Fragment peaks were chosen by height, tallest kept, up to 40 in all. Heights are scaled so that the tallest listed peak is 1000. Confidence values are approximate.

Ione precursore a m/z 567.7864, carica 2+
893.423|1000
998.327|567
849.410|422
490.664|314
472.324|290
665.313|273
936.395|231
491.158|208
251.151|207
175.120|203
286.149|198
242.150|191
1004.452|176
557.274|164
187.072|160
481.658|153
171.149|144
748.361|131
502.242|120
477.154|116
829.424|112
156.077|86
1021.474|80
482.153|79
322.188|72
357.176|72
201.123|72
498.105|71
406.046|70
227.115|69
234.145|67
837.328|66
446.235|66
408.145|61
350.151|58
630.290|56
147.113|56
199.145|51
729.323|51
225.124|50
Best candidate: LQDISSQESK [99%]
Theoretical neutral mass: 1133.5564 Da
Share of listed intensity explained: 31%
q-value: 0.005
From protein: Unconventional myosin-XVIIIa (MYO18A, Q92614)
Location: 1523-1532
Precursor neutral mass: 1133.558 Da
Cleavage: one end was not made by the enzyme
Order taken from the database: S5-E8
Peak identities:
893.423	y8
665.313	y6
242.150	b2
1004.452	y9-NH3
502.242	y9-H2O++
1021.474	y9
357.176	b3
234.145	y2
147.113	y1
225.124	b2-NH3

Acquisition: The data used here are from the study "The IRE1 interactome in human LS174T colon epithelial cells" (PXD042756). Origin (species): Homo sapiens. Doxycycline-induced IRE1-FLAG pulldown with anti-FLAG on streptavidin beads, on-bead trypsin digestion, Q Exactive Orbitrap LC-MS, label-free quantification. Recorded for this sample: strain: LS174T; material: colon epithelial cell line. Proteins were subjected to digestion with trypsin. Source instrument: Q Exactive. Note that fragments of known charge are reported as if singly charged.